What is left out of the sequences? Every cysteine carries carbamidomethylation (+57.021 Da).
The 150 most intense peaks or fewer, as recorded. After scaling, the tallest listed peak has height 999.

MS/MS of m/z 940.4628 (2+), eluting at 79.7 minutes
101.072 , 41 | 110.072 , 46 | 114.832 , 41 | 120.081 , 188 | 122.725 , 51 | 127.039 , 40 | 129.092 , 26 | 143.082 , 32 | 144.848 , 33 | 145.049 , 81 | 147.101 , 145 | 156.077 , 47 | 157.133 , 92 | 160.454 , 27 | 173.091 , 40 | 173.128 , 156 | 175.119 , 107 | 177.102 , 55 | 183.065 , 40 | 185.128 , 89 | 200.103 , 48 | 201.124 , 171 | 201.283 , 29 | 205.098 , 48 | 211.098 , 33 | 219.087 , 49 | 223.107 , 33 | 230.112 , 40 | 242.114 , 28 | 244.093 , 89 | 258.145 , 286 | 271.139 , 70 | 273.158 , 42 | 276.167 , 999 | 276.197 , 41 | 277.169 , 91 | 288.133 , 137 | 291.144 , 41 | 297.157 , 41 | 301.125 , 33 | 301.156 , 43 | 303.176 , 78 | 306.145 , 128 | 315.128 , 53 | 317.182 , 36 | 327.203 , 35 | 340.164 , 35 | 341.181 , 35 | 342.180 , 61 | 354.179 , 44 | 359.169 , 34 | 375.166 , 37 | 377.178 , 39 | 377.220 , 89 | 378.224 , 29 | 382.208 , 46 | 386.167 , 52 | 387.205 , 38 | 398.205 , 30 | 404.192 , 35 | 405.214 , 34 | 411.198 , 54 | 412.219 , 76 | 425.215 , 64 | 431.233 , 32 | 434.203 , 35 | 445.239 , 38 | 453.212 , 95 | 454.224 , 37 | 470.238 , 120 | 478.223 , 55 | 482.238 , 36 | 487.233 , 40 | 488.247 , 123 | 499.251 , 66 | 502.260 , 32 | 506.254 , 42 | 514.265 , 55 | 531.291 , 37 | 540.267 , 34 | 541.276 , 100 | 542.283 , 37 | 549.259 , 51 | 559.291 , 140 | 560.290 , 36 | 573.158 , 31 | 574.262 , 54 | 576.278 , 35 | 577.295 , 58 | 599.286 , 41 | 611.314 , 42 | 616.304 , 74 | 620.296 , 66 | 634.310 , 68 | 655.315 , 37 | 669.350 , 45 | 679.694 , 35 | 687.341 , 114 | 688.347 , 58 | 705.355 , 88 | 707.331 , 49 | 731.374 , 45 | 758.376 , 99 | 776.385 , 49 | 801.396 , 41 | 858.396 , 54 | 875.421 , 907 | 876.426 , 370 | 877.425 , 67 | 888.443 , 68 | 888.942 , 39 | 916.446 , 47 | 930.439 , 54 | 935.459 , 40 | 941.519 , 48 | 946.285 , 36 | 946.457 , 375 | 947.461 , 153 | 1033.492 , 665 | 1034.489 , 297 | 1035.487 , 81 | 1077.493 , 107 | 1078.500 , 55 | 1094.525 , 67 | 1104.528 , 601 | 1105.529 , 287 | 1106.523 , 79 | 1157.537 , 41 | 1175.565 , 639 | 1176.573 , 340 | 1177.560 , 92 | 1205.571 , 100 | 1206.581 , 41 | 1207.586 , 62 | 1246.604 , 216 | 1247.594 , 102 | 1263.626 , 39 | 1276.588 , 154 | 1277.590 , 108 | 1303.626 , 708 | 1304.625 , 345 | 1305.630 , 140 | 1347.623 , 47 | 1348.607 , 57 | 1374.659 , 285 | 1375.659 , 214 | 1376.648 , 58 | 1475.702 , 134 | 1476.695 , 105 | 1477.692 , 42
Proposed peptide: SLGFTAGAAASAPASAASDTR
Chance of being right: 99%
Alternative assignments: none
Mods: none
Elemental formula: C78H126N24O30
Error: +2.1 ppm
From protein: SRCR domain-containing protein (CHLRE_05g240700v5, A0A2K3DT68)
Species: Chlamydomonas reinhardtii
Observed mass: 1878.911 Da
Ion assignments: 120.081 -> imm F | 143.082 -> int. AA | 173.091 -> int. TA | 173.128 -> a(2)+ | 175.119 -> y(1)+ | 177.102 -> int. GF-CO | 200.103 -> int. AGA | 201.124 -> b(2)+ | 205.098 -> int. GF | 230.112 -> int. TAG | 258.145 -> b(3)+ | 271.139 -> int. AGAA | 276.167 -> y(2)+ | 277.169 -> y(2)+ isotope | 288.133 -> int. GFT-H2O | 306.145 -> int. GFT | 377.220 -> a(4)+ | 378.224 -> a(4)+ isotope | 387.205 -> b(4)-H2O+ | 398.205 -> int. PASAA | 405.214 -> b(4)+ | 478.223 -> y(4)+ | 488.247 -> b(5)-H2O+ | 506.254 -> b(5)+ | 549.259 -> y(5)+ | 559.291 -> b(6)-H2O+ | 560.290 -> b(6)-H2O+ isotope | 577.295 -> b(6)+ | 616.304 -> b(7)-H2O+ | 620.296 -> y(6)+ | 634.310 -> b(7)+ | 687.341 -> b(8)-H2O+ | 688.347 -> b(8)-H2O+ isotope | 705.355 -> b(8)+ | 707.331 -> y(7)+ | 758.376 -> b(9)-H2O+ | 776.385 -> b(9)+ | 858.396 -> y(9)-NH3+ | 875.421 -> y(9)+ | 876.426 -> y(9)+ isotope | 877.425 -> y(9)+ 2nd isotope | 888.443 -> y(20)-NH3++ | 888.942 -> y(20)-NH3++ isotope | 916.446 -> b(11)-H2O+ | 946.457 -> y(10)+ | 947.461 -> y(10)+ isotope | 1033.492 -> y(11)+ | 1034.489 -> y(11)+ isotope | 1035.487 -> y(11)+ 2nd isotope | 1104.528 -> y(12)+ | 1105.529 -> y(12)+ isotope | 1106.523 -> y(12)+ 2nd isotope | 1157.537 -> y(13)-H2O+ | 1175.565 -> y(13)+ | 1176.573 -> y(13)+ isotope | 1246.604 -> y(14)+ | 1303.626 -> y(15)+ | 1304.625 -> y(15)+ isotope | 1305.630 -> y(15)+ 2nd isotope | 1374.659 -> y(16)+ | 1375.659 -> y(16)+ isotope | 1475.702 -> y(17)+ | 1476.695 -> y(17)+ isotope | 1477.692 -> y(17)+ 2nd isotope

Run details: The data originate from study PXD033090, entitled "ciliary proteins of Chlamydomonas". The biological source of the sample is Chlamydomonas reinhardtii. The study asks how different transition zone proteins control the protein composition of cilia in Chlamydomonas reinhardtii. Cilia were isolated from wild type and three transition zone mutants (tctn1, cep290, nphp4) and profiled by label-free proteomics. Experimental condition: strain: 21gr (CC-1690, mt+); genotype: wild type; material: cilia. The digesting enzyme was trypsin. The mass spectrometer used was Q Exactive HF, with HCD as the fragmentation method.